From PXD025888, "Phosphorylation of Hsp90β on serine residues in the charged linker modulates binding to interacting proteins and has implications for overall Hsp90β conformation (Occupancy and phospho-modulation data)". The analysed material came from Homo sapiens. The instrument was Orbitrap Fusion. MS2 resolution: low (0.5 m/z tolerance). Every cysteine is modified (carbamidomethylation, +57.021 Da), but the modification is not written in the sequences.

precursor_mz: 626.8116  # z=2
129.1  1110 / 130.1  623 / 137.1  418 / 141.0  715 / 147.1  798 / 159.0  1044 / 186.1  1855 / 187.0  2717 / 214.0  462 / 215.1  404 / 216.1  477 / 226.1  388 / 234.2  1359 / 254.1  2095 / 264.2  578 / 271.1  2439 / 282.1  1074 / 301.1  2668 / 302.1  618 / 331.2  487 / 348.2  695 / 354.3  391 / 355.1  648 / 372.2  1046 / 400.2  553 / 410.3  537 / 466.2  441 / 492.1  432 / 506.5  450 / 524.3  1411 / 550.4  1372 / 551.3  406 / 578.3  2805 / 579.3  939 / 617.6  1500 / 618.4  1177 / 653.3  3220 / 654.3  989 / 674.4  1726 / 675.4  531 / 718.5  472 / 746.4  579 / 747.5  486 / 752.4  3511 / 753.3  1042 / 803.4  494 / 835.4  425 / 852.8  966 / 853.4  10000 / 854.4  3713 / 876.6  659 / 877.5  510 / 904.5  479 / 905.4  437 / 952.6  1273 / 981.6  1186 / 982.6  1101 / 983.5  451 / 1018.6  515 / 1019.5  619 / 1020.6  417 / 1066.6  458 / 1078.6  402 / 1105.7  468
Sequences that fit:
* GENVTVENQPR[Label:13C(6)15N(4)], probability 0.99
Modified residues: a heavy SILAC label on R11
Chemical formula: C44[13C]6H83N13[15N]4O20
Error: +0.3 ppm
Cleavages seen: 8 of 10
Species: Homo sapiens
Precursor neutral mass: 1251.609 Da
Assigned peaks: 159.0 = a2 | 187.0 = b2 | 264.2 = y2-H2O | 282.1 = y2 | 301.1 = b3 | 372.2 = a4 | 400.2 = b4 | 410.3 = y3 | 524.3 = y4 | 617.6 = parent-H2O^2+ | 653.3 = y5 | 654.3 = y5 13C | 752.4 = y6 | 753.3 = y6 13C | 835.4 = y7-H2O | 853.4 = y7 | 854.4 = y7 13C | 952.6 = y8 | 1066.6 = y9